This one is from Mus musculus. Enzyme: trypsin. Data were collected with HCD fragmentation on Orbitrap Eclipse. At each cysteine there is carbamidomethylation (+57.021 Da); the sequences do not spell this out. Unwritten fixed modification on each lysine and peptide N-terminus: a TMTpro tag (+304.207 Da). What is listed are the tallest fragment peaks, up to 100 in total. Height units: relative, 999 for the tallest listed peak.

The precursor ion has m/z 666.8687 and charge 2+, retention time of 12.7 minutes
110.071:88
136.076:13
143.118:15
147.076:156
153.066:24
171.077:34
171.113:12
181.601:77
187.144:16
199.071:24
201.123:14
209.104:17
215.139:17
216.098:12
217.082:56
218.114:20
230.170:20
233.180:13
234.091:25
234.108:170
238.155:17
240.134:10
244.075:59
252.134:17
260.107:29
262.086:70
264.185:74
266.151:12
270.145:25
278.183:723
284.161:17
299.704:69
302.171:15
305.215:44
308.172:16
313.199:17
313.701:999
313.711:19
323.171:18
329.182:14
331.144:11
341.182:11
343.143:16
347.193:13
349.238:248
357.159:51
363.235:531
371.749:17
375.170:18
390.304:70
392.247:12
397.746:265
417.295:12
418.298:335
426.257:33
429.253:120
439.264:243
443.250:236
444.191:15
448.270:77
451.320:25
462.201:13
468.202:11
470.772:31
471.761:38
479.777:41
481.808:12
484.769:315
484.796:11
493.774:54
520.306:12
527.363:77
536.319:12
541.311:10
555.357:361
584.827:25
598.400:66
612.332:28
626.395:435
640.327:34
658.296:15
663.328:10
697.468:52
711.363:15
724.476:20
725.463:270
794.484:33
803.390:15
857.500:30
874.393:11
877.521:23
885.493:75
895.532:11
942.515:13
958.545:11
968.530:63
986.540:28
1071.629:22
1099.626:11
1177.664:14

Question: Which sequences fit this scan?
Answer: LHAVCTLSQ, 0.99

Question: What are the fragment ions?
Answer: 147.076: y_1, 234.108: y_2, 347.193: y_3, 418.298: b_1, 555.357: b_2, 626.395: b_3, 725.463: b_4, 363.235: b_4²⁺, 885.493: b_5, 443.250: b_5²⁺, 986.540: b_6, 493.774: b_6²⁺, 1099.626: b_7, 216.098: y_2-H2O, 217.082: y_2-NH3, 329.182: y_3-H2O, 968.530: b_6-H2O, 484.769: b_6-H2O²⁺, 541.311: b_7-H2O²⁺, 584.827: b_8-H2O²⁺, 390.304: a_1, 527.363: a_2, 598.400: a_3, 697.468: a_4, 857.500: a_5, 958.545: a_6, 1071.629: a_7, 143.118: internal AV-CO, 171.113: internal AV, 187.144: internal TL-CO, 201.123: internal LS, 209.104: internal HA, 215.139: internal TL, 234.091: internal CT-CO, 244.075: internal CT-H2O, 260.107: internal VC, 262.086: internal CT, 284.161: internal TLS-H2O, 302.171: internal TLS, 308.172: internal HAV, 331.144: internal AVC, 357.159: internal CTL-H2O, 375.170: internal CTL, 462.201: internal CTLS, 468.202: internal HAVC, 110.071: imm. H, 305.215: intact tag

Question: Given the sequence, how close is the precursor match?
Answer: The error is +2.7 ppm relative to the theoretical m/z of 666.8669.

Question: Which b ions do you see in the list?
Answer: b1, b2, b3, b4, b5, b6 and b7.

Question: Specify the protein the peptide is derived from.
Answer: Uridine 5'-monophosphate synthase (Umps, P13439), residues 170 to 178.

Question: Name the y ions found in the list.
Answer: y1, y2 and y3.